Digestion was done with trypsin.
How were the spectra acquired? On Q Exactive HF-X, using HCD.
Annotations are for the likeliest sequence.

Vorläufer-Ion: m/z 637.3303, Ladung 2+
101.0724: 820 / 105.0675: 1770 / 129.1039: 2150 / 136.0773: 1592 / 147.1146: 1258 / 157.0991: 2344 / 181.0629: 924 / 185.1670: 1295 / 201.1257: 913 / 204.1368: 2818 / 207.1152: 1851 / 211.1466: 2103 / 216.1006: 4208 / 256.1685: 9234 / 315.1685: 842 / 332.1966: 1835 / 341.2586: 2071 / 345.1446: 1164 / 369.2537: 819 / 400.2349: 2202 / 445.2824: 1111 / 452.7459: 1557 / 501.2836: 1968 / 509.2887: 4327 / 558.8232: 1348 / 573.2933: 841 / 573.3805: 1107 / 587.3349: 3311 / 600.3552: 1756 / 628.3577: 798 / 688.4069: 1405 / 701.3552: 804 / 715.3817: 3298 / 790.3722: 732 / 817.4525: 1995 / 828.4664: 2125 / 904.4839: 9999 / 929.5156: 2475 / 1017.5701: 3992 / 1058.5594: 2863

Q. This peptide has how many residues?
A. The peptide is 11 residues long.

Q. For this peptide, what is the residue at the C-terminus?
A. Arginine (R).

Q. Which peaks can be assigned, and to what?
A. imm(Q) at 101.0724, b2 at 216.1006, b3 at 345.1446, y3 at 400.2349, y4 at 501.2836, y5 at 600.3552, y6 at 715.3817, y7 at 828.4664, y8 at 929.5156, y9 at 1058.5594

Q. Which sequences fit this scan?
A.
  SQETLDVTPQR: almost certain, 99%